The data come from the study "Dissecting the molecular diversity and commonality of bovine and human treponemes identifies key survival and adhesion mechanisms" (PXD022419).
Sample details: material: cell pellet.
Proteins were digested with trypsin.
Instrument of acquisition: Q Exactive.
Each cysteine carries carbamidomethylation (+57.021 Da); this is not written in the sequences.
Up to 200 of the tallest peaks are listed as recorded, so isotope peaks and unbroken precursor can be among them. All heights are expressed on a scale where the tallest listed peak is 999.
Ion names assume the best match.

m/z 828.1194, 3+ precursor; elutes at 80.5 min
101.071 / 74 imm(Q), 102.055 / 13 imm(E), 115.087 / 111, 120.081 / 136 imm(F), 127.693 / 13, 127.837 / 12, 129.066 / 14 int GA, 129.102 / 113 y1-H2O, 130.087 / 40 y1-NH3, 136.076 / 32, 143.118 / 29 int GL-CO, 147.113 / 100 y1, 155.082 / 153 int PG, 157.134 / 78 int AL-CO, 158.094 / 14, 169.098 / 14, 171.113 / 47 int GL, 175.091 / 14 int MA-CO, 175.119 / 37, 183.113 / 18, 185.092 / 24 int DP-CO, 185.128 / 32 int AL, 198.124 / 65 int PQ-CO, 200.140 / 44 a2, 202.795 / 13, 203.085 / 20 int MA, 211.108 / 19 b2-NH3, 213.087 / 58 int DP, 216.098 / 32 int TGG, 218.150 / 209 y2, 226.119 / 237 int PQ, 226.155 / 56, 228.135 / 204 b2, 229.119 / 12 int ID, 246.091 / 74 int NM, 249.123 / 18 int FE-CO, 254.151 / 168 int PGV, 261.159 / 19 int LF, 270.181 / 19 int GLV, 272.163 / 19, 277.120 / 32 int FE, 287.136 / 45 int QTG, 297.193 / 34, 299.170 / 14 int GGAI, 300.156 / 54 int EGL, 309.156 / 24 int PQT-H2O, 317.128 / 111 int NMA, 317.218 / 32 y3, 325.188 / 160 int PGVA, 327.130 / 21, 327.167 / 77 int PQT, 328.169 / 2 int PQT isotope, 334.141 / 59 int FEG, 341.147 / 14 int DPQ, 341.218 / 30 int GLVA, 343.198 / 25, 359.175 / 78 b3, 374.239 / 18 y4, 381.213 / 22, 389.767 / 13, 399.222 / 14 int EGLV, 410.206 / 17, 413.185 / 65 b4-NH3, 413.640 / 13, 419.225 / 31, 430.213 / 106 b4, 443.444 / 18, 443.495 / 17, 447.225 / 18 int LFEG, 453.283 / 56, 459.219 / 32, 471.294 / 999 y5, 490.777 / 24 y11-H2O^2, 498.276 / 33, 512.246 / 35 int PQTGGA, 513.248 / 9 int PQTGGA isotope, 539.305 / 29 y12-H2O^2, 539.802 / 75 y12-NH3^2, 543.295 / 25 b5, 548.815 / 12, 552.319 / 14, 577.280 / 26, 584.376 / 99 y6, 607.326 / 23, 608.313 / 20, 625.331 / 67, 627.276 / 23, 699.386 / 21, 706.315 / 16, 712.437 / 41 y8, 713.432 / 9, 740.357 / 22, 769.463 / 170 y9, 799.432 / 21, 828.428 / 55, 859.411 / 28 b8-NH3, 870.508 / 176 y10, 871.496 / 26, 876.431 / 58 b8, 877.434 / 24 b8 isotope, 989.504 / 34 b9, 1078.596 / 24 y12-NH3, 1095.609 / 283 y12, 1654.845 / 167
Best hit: INMALFEGLVAIDPQTGGAIPGVAK (confidence 99%)
Mods: none
Intensity explained: 81%
Backbone bonds with an ion: 16 of 24
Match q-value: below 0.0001
Observed mass: 2481.336 Da
Stretches of unproven order: I1-N2, F6-G8, V10-D13, P14-Q15, G18-A19